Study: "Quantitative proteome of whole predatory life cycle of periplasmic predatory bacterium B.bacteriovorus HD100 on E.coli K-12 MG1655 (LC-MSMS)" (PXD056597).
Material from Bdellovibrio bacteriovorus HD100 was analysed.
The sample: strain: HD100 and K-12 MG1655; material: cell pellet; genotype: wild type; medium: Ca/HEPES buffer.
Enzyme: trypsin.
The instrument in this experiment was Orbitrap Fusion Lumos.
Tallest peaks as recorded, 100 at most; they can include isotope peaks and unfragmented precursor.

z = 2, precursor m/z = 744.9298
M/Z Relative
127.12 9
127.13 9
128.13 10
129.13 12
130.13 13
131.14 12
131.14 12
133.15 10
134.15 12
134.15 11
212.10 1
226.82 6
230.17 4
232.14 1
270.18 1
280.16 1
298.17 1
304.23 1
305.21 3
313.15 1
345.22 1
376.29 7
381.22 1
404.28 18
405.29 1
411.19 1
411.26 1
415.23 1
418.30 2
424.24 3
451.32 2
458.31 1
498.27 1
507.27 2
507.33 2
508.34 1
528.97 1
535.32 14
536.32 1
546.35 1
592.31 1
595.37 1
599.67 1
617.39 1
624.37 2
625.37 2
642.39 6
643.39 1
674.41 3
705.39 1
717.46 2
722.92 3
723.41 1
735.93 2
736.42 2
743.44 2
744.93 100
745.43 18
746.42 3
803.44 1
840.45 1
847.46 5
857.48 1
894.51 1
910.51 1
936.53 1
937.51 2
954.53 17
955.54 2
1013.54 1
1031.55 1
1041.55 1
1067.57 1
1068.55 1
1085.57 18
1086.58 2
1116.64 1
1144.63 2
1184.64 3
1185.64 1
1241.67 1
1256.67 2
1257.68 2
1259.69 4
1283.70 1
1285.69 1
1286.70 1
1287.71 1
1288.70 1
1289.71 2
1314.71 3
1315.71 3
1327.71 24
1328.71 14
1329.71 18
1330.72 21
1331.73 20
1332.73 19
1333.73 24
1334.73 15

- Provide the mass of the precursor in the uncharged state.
  It comes to 1487.845 Da, via (m/z − 1.00728) × 2.

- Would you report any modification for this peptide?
  Yes, the peptide is modified: a TMTpro tag on the N-terminus.

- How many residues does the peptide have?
  11 residues long.

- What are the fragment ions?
  127.12 -> reporter ion | 127.13 -> reporter ion | 128.13 -> reporter ion | 129.13 -> reporter ion | 130.13 -> reporter ion | 131.14 -> reporter ion | 131.14 -> reporter ion | 133.15 -> reporter ion | 134.15 -> reporter ion | 134.15 -> reporter ion | 232.14 -> y2 | 280.16 -> internal PSL-H2O | 298.17 -> internal PSL | 305.21 -> cleaved tag | 313.15 -> internal PNT | 345.22 -> y3 | 376.29 -> a1 | 404.28 -> b1 | 405.29 -> b1 iso1 | 411.26 -> internal PSLI | 458.31 -> y4 | 507.33 -> a2 | 535.32 -> b2 | 536.32 -> b2 iso1 | 642.39 -> y6 | 643.39 -> y6 iso1 | 735.93 -> prec-H2O^2 | 744.93 -> prec^2 | 745.43 -> prec^2 iso1 | 840.45 -> y8-NH3 | 847.46 -> b5 | 857.48 -> y8 | 936.53 -> y9-H2O | 937.51 -> y9-NH3 | 954.53 -> y9 | 955.54 -> y9 iso1 | 1013.54 -> b7-H2O | 1031.55 -> b7 | 1067.57 -> y10-H2O | 1068.55 -> y10-NH3 | 1085.57 -> y10 | 1086.58 -> y10 iso1 | 1116.64 -> a8 | 1144.63 -> b8

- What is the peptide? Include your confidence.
  [+304.2071]-VMPNTPSLIGR (99%)

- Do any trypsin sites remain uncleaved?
  None.

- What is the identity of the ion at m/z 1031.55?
  m/z 1031.55, ion b7, the first 7 residues (VMPNTPS), charge 1+.